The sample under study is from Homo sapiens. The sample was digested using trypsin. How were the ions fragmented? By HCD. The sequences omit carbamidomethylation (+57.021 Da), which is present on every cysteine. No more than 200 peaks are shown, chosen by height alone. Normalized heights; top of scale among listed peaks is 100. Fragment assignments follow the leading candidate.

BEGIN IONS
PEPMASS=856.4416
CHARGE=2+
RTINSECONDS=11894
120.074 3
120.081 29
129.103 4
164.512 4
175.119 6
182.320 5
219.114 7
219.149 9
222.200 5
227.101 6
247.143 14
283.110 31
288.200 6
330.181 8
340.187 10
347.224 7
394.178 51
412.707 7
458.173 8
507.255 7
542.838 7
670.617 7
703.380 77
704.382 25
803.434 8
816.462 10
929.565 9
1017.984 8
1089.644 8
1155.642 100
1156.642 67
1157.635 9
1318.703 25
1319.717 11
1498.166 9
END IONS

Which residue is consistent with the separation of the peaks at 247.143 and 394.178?
The separation is 147.035, consistent with methionine (M) with oxidation at residue mass 147.035.

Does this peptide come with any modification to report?
Yes, it has oxidation on M3.

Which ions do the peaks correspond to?
347.224	y3
507.255	y4
703.380	y6
816.462	y7
1155.642	y10
1318.703	y11
247.143	b2
394.178	b3
129.103	y1-18
330.181	b3-64
219.149	a2
227.101	int PE
340.187	int PEL
458.173	int FM(ox)Y
120.081	imm. F
704.382	y6 isotope
1156.642	y10 isotope
1157.635	y10 2nd isotope
1319.717	y11 isotope

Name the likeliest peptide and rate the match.
1) VFM(ox)YPELLPVCSLK (prob. 0.99)

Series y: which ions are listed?
y3, y4, y6, y7, y10 and y11.

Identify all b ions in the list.
b2 and b3.

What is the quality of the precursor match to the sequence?
The theoretical value, m/z 856.4435, yields a relative error of -2.2 ppm.

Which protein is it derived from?
GON-4-like protein (GON4L, Q3T8J9), residues 803 to 816; number of other genes with the same peptide: 1.